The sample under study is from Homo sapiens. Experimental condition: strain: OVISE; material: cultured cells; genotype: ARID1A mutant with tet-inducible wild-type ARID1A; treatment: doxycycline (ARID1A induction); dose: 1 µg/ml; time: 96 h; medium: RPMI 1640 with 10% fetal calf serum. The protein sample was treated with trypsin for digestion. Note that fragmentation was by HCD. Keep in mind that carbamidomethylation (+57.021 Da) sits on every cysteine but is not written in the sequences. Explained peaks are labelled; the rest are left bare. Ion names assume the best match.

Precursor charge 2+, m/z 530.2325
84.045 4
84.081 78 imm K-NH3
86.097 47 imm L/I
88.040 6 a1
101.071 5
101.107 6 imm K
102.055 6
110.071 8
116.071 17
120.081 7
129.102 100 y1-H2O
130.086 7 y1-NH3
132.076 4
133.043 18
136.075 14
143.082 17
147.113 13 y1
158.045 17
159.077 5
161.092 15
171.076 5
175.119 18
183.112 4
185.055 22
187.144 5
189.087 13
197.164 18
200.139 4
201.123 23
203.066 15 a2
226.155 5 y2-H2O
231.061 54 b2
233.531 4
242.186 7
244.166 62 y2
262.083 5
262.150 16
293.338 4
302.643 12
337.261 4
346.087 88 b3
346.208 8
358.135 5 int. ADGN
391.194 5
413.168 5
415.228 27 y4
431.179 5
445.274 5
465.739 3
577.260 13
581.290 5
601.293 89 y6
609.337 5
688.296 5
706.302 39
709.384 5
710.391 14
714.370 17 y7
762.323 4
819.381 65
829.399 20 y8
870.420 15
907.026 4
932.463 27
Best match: N(deam)DDIADGNPK, firm
Calculated mass: 1058.4516 Da
Mass error: -1.1 ppm
Intensity explained: 54%
Taxon: Homo sapiens
Observed mass: 1058.450 Da